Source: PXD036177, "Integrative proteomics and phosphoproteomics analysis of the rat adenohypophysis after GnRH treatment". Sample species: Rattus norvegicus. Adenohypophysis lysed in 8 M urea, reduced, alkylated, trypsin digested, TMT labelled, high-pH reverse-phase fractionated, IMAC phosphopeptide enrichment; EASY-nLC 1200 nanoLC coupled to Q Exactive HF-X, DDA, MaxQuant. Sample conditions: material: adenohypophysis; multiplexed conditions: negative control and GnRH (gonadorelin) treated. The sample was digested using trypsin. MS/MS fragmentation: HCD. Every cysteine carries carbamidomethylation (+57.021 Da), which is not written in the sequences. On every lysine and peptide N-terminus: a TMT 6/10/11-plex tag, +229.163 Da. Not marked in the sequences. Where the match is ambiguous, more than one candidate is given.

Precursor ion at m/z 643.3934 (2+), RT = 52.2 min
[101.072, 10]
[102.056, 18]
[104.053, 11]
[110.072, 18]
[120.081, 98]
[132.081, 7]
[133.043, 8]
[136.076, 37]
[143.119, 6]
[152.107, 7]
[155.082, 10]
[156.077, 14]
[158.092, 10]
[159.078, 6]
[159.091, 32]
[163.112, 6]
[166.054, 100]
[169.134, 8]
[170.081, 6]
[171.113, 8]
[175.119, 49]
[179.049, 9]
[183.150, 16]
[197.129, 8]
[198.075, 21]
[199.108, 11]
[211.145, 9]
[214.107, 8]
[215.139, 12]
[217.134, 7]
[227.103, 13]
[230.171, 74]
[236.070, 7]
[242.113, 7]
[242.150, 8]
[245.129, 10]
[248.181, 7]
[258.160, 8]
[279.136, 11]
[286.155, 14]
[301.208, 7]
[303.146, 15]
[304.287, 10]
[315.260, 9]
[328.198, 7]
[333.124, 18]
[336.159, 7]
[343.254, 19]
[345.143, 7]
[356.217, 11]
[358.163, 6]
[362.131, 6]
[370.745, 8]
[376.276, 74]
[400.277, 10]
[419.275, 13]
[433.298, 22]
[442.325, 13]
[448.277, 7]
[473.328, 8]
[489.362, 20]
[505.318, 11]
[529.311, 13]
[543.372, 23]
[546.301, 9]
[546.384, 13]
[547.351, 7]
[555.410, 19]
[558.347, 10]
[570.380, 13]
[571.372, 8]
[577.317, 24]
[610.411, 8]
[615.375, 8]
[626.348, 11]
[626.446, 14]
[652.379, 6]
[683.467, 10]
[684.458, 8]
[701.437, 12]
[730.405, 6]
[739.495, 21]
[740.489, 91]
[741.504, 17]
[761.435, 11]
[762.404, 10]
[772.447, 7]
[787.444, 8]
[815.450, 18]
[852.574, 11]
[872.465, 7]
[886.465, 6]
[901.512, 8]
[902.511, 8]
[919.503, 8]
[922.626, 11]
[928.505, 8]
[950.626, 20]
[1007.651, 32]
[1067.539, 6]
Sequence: LVLAGGPLGIM[Oxidation]
Confidence: secure
Lower-ranked matches: -
Modified residues: oxidation on M11; Monoisotopic mass: 1284.7678 Da; Share of listed intensity explained: 31%; Bonds covered: 9 of 10; Source protein: Isovaleryl-CoA dehydrogenase, mitochondrial (Ivd, P12007); Termini: one end was not made by the enzyme
Explained peaks: y1 at 166.054; y2 at 279.136; y3 at 336.159; y5 at 546.301; b1 at 343.254; b2 at 442.325; b3 at 555.410; b4 at 626.446; b5 at 683.467; b6 at 740.489; b8 at 950.626; b9 at 1007.651; y1-CH4SO at 102.056; y2-CH4SO at 215.139; a1 at 315.260; a8 at 922.626; LAG internal at 242.150; imm M at 104.053; cleaved tag at 230.171